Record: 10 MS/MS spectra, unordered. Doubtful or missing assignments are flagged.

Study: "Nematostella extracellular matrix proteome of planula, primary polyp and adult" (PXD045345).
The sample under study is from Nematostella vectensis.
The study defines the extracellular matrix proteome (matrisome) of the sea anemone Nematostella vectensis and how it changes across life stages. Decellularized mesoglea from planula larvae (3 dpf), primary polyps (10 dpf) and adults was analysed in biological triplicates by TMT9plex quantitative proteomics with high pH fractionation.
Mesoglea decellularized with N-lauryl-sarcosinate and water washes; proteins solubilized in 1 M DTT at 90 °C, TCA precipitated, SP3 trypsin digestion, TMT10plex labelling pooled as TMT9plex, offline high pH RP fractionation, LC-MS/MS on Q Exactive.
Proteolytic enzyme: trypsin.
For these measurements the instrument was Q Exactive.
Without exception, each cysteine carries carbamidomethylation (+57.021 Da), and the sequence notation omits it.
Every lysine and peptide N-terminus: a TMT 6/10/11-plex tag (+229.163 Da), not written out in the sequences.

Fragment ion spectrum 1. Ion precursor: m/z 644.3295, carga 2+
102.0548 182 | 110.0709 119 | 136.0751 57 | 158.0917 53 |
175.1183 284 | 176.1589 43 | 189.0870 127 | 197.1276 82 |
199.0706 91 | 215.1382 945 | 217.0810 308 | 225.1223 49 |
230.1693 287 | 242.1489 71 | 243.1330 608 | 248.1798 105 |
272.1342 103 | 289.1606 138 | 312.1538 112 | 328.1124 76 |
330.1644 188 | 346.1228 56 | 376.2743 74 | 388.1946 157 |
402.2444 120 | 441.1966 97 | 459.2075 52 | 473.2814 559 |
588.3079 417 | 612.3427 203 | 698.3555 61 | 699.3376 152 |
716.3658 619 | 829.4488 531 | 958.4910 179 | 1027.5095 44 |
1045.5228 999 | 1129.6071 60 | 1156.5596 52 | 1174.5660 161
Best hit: unknown
Precursor neutral mass: 1286.644 Da

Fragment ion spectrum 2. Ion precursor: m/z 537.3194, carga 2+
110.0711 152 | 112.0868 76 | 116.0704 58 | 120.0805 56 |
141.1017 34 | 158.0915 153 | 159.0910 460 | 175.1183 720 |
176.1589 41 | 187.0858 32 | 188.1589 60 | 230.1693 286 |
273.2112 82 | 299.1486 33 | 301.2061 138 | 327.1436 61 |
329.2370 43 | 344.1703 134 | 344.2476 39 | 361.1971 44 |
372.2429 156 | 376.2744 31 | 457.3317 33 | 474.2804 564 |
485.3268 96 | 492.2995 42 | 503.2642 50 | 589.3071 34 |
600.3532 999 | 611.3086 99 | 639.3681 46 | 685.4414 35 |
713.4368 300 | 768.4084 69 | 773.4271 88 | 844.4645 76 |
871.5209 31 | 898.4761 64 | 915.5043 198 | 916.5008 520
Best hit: AAIDLWR 0.95
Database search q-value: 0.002 | Precursor neutral mass: 1072.624 Da | Residues the ladder does not order: none
Interpreted peaks:
| m/z | ion |
|---|---|
| 175.1183 | y1+ |
| 361.1971 | y2+ |
| 474.2804 | y3+ |
| 589.3071 | y4+ |
| 773.4271 | y6+ |
| 301.2061 | b1+ |
| 372.2429 | b2+ |
| 485.3268 | b3+ |
| 600.3532 | b4+ |
| 713.4368 | b5+ |
| 158.0915 | y1-NH3+ |
| 344.1703 | y2-NH3+ |
| 273.2112 | a1+ |
| 344.2476 | a2+ |
| 457.3317 | a3+ |
| 685.4414 | a5+ |
| 112.0868 | imm(R-NH3) |
| 159.0910 | imm(W) |
| 230.1693 | intact tag |

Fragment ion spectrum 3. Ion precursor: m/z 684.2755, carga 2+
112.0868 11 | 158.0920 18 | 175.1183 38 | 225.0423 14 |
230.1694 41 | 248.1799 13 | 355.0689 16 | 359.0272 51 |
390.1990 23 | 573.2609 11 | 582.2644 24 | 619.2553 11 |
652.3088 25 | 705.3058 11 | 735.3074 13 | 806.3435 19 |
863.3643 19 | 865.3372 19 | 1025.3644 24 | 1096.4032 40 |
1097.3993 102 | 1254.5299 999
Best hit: no peptide assigned
Precursor neutral mass: 1366.536 Da

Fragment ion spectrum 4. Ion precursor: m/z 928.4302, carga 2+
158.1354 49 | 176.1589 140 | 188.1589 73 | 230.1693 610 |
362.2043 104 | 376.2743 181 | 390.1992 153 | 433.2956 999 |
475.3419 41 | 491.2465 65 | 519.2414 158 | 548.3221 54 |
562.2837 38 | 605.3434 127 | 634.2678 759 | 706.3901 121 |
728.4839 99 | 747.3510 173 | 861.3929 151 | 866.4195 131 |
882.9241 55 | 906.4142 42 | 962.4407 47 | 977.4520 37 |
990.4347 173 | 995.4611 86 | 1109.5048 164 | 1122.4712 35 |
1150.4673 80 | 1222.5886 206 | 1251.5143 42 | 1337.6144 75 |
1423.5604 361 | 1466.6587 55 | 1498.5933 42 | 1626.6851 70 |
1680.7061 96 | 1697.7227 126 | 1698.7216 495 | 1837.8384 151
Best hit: none found
Precursor neutral mass: 1854.846 Da

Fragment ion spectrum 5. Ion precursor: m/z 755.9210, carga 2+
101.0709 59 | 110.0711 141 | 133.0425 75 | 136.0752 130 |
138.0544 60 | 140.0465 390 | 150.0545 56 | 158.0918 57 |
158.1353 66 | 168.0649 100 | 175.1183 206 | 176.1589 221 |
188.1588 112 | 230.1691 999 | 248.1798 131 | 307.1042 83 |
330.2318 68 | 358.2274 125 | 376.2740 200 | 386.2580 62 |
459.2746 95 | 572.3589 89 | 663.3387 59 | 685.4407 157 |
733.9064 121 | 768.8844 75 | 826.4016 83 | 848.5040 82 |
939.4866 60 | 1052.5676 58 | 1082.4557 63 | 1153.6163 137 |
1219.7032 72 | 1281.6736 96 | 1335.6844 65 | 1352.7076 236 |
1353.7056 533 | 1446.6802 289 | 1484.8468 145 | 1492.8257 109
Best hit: QTLLYSATQTR 0.85
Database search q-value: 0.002 | Precursor neutral mass: 1509.827 Da | Residues the ladder does not order: S6-T10
Interpreted peaks:
| m/z | ion |
|---|---|
| 175.1183 | y1+ |
| 663.3387 | y6+ |
| 826.4016 | y7+ |
| 939.4866 | y8+ |
| 1052.5676 | y9+ |
| 1153.6163 | y10+ |
| 358.2274 | b1+ |
| 459.2746 | b2+ |
| 572.3589 | b3+ |
| 685.4407 | b4+ |
| 848.5040 | b5+ |
| 158.0918 | y1-NH3+ |
| 330.2318 | a1+ |
| 101.0709 | imm(Q) |
| 136.0752 | imm(Y) |
| 230.1691 | intact tag |

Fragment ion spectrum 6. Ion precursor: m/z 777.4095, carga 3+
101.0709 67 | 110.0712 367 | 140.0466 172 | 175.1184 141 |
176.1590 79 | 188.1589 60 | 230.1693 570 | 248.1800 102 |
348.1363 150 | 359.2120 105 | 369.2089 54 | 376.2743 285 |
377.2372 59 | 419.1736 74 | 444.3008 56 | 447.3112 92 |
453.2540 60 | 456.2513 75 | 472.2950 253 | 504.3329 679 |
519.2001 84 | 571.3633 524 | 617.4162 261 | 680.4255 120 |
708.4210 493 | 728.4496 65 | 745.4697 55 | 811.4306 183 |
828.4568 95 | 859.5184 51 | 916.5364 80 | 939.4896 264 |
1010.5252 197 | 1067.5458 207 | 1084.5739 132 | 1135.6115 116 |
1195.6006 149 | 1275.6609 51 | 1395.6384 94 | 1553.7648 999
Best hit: none found
Precursor neutral mass: 2329.207 Da

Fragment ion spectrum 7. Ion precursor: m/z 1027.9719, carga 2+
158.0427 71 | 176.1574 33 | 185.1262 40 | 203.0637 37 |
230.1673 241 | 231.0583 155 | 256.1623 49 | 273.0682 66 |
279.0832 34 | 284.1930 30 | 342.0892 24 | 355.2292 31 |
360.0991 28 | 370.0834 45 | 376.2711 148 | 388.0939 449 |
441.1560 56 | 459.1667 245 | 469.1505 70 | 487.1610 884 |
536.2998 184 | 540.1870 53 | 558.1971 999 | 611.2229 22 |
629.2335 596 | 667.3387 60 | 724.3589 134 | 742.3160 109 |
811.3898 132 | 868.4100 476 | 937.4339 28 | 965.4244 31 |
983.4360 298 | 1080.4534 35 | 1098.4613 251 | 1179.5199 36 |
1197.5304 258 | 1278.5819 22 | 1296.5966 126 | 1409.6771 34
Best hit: no reliable match
Precursor neutral mass: 2053.929 Da

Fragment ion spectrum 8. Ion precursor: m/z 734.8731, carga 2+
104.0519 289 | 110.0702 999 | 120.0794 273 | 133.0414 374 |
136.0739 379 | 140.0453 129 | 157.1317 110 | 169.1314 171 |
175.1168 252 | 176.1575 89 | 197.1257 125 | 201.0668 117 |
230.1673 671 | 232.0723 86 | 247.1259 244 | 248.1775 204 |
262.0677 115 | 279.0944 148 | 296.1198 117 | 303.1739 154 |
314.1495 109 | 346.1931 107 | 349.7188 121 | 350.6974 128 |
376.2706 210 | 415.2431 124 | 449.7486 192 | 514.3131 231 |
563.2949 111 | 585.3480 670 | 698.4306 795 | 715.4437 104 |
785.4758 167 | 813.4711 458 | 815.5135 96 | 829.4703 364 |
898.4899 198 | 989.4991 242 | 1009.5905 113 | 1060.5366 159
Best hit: QGVALMCALNY 0.95
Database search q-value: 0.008 | Precursor neutral mass: 1467.732 Da | Residues the ladder does not order: Q1-G2, N10-Y11
Interpreted peaks:
| m/z | ion |
|---|---|
| 296.1198 | y2+ |
| 415.2431 | b2+ |
| 514.3131 | b3+ |
| 585.3480 | b4+ |
| 698.4306 | b5+ |
| 829.4703 | b6+ |
| 989.4991 | b7+ |
| 1060.5366 | b8+ |
| 279.0944 | y2-NH3+ |
| 104.0519 | imm(M) |
| 133.0414 | imm(C(cam)) |
| 136.0739 | imm(Y) |
| 230.1673 | intact tag |

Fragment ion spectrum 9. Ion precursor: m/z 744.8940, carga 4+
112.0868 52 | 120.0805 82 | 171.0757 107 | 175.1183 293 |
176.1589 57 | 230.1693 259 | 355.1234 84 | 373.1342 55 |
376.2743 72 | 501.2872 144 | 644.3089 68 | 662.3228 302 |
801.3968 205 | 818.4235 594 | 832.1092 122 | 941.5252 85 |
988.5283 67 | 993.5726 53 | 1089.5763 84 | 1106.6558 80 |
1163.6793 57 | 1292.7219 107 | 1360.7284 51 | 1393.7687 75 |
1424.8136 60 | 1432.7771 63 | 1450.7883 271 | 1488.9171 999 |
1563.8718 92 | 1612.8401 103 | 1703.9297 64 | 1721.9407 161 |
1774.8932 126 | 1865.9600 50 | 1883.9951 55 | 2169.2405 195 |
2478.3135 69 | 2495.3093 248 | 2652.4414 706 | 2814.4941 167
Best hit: none found
Precursor neutral mass: 2975.547 Da

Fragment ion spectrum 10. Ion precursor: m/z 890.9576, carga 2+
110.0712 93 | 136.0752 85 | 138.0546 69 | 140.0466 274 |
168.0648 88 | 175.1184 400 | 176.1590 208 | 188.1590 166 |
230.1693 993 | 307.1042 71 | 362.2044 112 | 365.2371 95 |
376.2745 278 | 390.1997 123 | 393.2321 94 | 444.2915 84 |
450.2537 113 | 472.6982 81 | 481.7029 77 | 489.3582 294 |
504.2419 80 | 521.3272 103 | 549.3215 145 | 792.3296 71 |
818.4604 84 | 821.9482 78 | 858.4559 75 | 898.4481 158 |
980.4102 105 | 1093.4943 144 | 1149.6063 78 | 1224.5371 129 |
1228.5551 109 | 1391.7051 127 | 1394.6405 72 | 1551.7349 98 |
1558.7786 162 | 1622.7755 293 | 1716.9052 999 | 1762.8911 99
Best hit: none found
Precursor neutral mass: 1779.901 Da